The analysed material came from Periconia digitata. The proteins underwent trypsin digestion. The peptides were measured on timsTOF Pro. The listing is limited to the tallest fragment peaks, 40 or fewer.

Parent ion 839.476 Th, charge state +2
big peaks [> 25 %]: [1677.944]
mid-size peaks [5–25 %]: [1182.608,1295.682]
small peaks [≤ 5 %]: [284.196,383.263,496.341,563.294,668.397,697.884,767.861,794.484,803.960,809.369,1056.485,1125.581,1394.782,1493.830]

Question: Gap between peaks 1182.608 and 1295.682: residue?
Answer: The residue matching the gap of 113.074 is leucine or isoleucine (L/I), residue mass 113.084.

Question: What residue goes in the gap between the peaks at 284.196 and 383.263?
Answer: With a residue mass of 99.068, valine (V) matches the gap of 99.067.

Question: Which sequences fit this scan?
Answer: AIVVIGDSEGHIGLGIK (high)

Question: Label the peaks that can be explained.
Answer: 1677.944 (precursor), 1182.608 (y12), 1295.682 (y13), 1493.830 (y15), 383.263 (b4), 496.341 (b5), 697.884 (y14++), 803.960 (y16++), 284.196 (b3), 1125.581 (y11), 794.484 (y8), 563.294 (y11++), 668.397 (b7)

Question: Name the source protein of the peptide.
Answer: Small ribosomal subunit protein uS5 (PDIGIT_LOCUS9171, A0A9W4XSM5), residues 104 to 120.